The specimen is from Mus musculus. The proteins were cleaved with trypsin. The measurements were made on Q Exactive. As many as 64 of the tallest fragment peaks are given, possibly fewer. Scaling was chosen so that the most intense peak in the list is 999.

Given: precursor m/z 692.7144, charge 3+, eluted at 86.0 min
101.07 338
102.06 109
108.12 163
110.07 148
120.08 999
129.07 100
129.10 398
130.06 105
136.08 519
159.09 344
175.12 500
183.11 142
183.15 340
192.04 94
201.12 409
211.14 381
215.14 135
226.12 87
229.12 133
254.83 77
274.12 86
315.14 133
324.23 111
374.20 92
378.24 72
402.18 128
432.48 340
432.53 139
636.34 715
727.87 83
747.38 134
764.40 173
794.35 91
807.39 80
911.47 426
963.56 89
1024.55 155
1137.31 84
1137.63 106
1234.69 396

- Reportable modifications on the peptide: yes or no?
  Negative.

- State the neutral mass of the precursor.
  Applying (m/z − 1.00728) × 3 yields 2075.121 Da.

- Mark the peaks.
  120.08 (imm(F)), 636.34 (y5), 136.08 (imm(Y)), 175.12 (y1), 911.47 (y7), 201.12 (a2), 1234.69 (y10), 211.14 (int PL), 159.09 (imm(W)), 183.15 (int PL-CO), 101.07 (imm(Q)), 764.40 (y6), 1024.55 (y8), 747.38 (y6-NH3), 315.14 (int WQ), 229.12 (b2), 324.23 (int PLL), 102.06 (a1), 1137.63 (y9), 274.12 (int SW)

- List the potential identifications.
  EVLSWQVPLLFQGLYQR
Confidence in the match: secure, 99%

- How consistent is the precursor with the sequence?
  That is an error of +0.5 ppm, since the calculated m/z is 692.7141.

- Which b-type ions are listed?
  b2.